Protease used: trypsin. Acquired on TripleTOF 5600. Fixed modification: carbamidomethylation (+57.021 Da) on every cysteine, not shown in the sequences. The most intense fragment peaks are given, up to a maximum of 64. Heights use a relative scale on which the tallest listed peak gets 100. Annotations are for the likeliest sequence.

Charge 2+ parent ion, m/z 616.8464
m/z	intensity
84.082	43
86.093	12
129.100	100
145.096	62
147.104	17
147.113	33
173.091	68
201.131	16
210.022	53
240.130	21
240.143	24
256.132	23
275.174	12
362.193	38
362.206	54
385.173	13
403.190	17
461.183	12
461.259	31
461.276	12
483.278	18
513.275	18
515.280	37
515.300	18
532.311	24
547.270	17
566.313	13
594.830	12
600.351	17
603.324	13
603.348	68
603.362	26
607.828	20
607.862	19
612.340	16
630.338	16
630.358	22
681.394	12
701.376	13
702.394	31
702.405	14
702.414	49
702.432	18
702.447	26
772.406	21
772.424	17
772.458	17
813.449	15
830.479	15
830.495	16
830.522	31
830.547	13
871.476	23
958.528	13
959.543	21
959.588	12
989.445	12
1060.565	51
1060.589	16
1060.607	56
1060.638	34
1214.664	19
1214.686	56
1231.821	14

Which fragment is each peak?
147.113: y1
275.174: y2
362.206: y3
461.276: y4
532.311: y5
603.348: y6
702.414: y7
830.522: y8
959.543: y9
1060.607: y10
566.313: y11^2
173.091: b2
403.190: b4
630.338: b6
701.376: b7
772.424: b8
871.476: b9
958.528: b10
515.280: y5-NH3
256.132: b3-H2O
385.173: b4-H2O
513.275: b5-H2O
612.340: b6-H2O
145.096: a2
84.082: imm(K-NH3)

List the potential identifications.
TATEKVAAVSQK
P(correct): 99%
Lower-ranked matches: none

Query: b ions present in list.
b2, b4, b6, b7, b8, b9 and b10.

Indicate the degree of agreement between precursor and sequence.
The calculated m/z comes out at 616.8459, for an error of +0.8 ppm.